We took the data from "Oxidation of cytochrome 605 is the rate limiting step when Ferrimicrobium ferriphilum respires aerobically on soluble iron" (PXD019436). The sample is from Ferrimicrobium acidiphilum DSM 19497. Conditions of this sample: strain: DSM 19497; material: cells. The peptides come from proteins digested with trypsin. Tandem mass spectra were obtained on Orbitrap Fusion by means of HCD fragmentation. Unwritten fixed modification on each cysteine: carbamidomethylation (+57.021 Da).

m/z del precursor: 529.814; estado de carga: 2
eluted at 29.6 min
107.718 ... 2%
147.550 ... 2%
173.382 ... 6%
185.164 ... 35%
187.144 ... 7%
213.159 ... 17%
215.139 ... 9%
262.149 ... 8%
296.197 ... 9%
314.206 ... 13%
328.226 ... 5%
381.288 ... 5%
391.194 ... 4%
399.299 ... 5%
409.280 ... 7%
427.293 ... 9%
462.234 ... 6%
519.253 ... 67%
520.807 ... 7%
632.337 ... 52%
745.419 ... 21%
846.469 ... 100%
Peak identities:
mz,ion
262.15,y2
391.19,y3
462.23,y4
519.25,y5
632.34,y6
745.42,y7
846.47,y8
213.16,b2
314.21,b3
427.29,b4
296.20,b3-H2O
409.28,b4-H2O
185.16,a2
399.30,a4
520.81,p-H2O 2+
187.14,int TL-CO
215.14,int TL
328.23,int TLL
Putative IDs:
- LVTLLGAESR	0.99
Modified residues: none
Molecular formula: C46H83N13O15
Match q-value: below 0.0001
Protein: H(+)/Cl(-) exchange transporter ClcA (clcA, A0A0D8FWP2)
Residues: 299-308
Organism: Ferrimicrobium acidiphilum
Observed mass: 1057.613 Da
Residues whose order the peaks leave open: L1-V2, S9-R10